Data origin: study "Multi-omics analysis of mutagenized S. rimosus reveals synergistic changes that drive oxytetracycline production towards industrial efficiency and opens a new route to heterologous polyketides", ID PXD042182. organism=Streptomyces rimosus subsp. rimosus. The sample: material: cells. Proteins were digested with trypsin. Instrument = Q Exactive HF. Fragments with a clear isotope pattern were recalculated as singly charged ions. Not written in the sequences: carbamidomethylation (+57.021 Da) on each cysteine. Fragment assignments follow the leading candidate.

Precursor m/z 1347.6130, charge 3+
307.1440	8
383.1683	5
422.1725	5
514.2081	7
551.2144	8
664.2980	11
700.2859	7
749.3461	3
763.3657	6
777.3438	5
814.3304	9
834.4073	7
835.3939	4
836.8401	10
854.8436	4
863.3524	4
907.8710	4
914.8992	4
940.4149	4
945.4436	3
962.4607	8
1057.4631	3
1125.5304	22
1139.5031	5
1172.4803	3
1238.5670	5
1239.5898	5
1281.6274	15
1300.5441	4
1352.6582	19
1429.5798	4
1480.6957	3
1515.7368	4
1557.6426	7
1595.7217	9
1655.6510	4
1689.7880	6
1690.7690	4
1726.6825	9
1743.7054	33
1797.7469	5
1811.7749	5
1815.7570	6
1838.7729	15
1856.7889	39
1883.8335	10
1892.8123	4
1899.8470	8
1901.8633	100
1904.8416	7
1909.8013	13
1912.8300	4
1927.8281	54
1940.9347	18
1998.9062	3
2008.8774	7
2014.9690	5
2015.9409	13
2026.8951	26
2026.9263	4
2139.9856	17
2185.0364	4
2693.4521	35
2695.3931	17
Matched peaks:
307.14  y(2) +CK
422.17  y(3) +D
551.21  y(4) +E
664.30  y(5) +I
763.37  y(6) +V
834.41  y(7) +A
962.46  y(8) +Q
1125.53  y(9) +Y
1281.63  y(11) +GV
1352.66  y(12) +A
1515.74  y(13) +Y
1689.79  y(15) +SS
1901.86  y(17) +PD
2014.97  y(18) +I
2185.04  y(20) +AV
383.17  b(4)
514.21  b(5) +M
700.29  b(6) +W
814.33  b(7) +N
1057.46  b(9) +KD
1172.48  b(10) +D
1300.54  b(11) +Q
1429.58  b(12) +E
1557.64  b(13) +Q
836.84  b(14) 2+ +D
1743.71  b(15) +A
1856.79  b(16) +L
1927.83  b(17) +A
2026.90  b(18) +V
2139.99  b(19) +I
945.44  y(8)-NH3
1883.83  y(17)-H2O
1655.65  b(14)-NH3
1726.68  b(15)-NH3
863.35  b(15)-H2O 2+
1838.77  b(16)-H2O
1909.80  b(17)-H2O
2008.88  b(18)-H2O
1595.72  b(29)-NH3 2+
1899.85  a(17)
1998.91  a(18)
1690.77  y(15) M+1
Possible peptides:
  TSGHMWNKDDQEQDALAVIPDSSYAGVYQAVIEDCK [0.99]
Mods: only the fixed ones | Molecular formula: C173H262N46O62S2 | Theoretical neutral mass: 4039.8204 Da | Explained intensity: 77% | Observed mass: 4039.817 Da